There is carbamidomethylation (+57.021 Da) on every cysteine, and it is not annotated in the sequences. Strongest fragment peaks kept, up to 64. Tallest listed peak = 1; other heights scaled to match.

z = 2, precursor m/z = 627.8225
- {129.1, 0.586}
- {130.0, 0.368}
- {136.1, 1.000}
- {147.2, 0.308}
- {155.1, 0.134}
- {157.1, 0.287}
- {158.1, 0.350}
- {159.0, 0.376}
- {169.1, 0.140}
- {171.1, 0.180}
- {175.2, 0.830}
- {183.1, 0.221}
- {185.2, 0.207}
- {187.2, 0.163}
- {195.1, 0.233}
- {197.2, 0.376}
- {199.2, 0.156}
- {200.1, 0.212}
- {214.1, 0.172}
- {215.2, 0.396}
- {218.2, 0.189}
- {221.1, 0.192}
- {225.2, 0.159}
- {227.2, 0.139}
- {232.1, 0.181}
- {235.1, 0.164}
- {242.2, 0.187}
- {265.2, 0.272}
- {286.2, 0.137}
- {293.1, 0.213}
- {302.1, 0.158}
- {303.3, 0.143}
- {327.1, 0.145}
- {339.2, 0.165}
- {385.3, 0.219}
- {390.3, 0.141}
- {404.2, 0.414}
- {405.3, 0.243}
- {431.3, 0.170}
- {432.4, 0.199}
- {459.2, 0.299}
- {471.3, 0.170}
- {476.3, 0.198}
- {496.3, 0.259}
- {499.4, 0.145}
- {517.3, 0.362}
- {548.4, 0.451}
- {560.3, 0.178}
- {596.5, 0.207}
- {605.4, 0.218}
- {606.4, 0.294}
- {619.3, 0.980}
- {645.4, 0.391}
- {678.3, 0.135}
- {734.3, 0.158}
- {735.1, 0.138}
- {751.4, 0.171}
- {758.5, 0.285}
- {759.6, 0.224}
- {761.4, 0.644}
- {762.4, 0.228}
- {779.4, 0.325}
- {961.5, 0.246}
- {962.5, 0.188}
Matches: {"RGFGPYTPGFR": 0.90}
Molecular formula: C59H83N17O14
Mass error: -0.1 ppm
Intensity explained: 30%
Precursor neutral mass: 1253.630 Da
Identified fragments: {"y(1)": 175.2, "y(4)": 476.3, "b(2)": 214.1, "b(6)": 678.3, "b(7)": 779.4, "y(1)-H2O": 157.1, "y(4)-NH3": 459.2, "y(5)-NH3": 560.3, "b(2)-NH3": 197.2, "b(7)-H2O": 761.4, "a(1)": 129.1, "a(4) or b(7)²⁺": 390.3, "immonium Y": 136.1}

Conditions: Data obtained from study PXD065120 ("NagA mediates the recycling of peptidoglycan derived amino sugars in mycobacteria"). Organism of origin: Mycolicibacterium smegmatis. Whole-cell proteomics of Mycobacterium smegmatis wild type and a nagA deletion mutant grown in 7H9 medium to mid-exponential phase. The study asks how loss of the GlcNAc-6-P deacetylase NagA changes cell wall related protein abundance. Digestion was done with trypsin. Instrument: Orbitrap Fusion. Fragment m/z values are accurate only to about 0.5.